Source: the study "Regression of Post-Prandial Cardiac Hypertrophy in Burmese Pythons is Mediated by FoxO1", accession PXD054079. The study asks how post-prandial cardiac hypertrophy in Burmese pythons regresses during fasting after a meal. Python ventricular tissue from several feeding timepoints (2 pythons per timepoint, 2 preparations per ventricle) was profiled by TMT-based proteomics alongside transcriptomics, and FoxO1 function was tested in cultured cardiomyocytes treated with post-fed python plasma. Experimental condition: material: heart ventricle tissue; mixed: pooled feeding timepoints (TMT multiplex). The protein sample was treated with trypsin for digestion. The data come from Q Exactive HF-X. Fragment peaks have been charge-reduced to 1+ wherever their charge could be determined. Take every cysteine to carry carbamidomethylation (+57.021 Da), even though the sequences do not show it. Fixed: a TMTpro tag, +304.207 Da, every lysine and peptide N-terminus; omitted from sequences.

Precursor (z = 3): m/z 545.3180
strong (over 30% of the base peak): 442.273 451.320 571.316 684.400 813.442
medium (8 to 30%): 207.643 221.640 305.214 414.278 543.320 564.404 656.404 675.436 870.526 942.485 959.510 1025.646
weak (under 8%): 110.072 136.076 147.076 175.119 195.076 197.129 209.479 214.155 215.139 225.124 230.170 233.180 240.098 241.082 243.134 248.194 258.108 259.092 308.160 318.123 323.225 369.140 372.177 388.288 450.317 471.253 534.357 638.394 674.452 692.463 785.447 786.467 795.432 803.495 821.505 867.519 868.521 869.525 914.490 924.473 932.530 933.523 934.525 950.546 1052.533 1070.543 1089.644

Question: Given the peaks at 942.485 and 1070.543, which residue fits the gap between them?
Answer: Here the gap is 128.058, a match for glutamine (Q) with its residue mass of 128.059.

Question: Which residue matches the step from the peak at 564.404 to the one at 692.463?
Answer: Subtraction gives 128.059, which matches the residue mass of glutamine (Q) (128.059).

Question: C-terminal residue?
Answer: K, that is, lysine.

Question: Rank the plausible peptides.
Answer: HELEEQIK, 99%

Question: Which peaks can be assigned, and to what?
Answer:
* 571.32 = b2
* 451.32 = y1
* 813.44 = b4
* 684.40 = b3
* 442.27 = b1
* 564.40 = y2
* 942.49 = b5
* 221.64 = b1++
* 656.40 = a3
* 543.32 = a2
* 675.44 = y3-NH3
* 305.21 = intact tag
* 414.28 = a1
* 241.08 = internal EE-H2O
* 110.07 = imm(H)
* 785.45 = a4
* 1070.54 = b6
* 692.46 = y3
* 674.45 = y3-H2O
* 243.13 = internal EL
* 821.51 = y4
* 240.10 = internal EQ-H2O
* 258.11 = internal EQ
* 914.49 = a5
* 259.09 = internal EE
* 215.14 = internal EL-CO
* 933.52 = y5-NH3
* 924.47 = b5-H2O
* 1052.53 = b6-H2O
* 803.50 = y4-H2O
* 795.43 = b4-H2O
* 950.55 = y5
* 932.53 = y5-H2O
* 225.12 = internal EL-H2O
* 372.18 = internal ELE

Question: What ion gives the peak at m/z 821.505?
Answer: m/z 821.505 represents y4, namely the last 4 residues (EQIK), charge 1+.

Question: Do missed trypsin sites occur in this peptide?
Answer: None.

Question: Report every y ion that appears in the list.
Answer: y1, y2, y3, y4 and y5.

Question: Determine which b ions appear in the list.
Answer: b1, b2, b3, b4, b5 and b6.